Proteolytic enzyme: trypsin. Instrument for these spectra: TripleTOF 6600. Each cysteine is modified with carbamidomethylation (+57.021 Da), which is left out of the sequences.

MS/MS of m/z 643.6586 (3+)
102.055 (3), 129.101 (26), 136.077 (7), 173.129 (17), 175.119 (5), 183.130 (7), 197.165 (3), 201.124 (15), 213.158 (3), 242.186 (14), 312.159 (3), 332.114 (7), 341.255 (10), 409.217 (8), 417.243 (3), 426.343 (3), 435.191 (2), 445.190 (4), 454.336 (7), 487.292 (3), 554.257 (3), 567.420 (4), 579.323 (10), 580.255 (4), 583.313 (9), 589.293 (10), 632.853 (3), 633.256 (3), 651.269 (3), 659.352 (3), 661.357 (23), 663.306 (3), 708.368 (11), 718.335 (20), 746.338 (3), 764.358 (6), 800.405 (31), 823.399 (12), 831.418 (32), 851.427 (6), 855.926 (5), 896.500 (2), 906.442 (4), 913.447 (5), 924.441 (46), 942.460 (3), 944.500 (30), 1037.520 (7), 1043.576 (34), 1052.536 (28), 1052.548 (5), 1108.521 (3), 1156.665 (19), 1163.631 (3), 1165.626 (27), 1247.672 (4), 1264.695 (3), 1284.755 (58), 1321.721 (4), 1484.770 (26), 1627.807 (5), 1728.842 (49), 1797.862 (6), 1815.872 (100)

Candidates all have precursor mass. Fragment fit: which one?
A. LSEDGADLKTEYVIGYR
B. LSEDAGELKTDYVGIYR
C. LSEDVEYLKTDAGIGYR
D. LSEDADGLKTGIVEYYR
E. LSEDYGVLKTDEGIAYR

Option E.

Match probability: 99%
Annotation: 175.119 = y1, 409.217 = y3, 579.323 = y5, 708.368 = y6, 823.399 = y7, 924.441 = y8, 1052.536 = y9, 1165.626 = y10, 583.313 = y10²⁺, 1264.695 = y11, 632.853 = y11²⁺, 1321.721 = y12, 661.357 = y12²⁺, 1484.770 = y13, 800.405 = y14²⁺, 1728.842 = y15, 1815.872 = y16, 201.124 = b2, 445.190 = b4, 764.358 = b7, 906.442 = y8-H2O, 1247.672 = y11-NH3, 855.926 = y15-H2O²⁺, 1797.862 = y16-H2O, 312.159 = b3-H2O, 746.338 = b7-H2O, 173.129 = a2, 213.158 = VL internal, 242.186 = LK internal, 341.255 = VLK internal, 102.055 = Imm-E, 136.077 = Imm-Y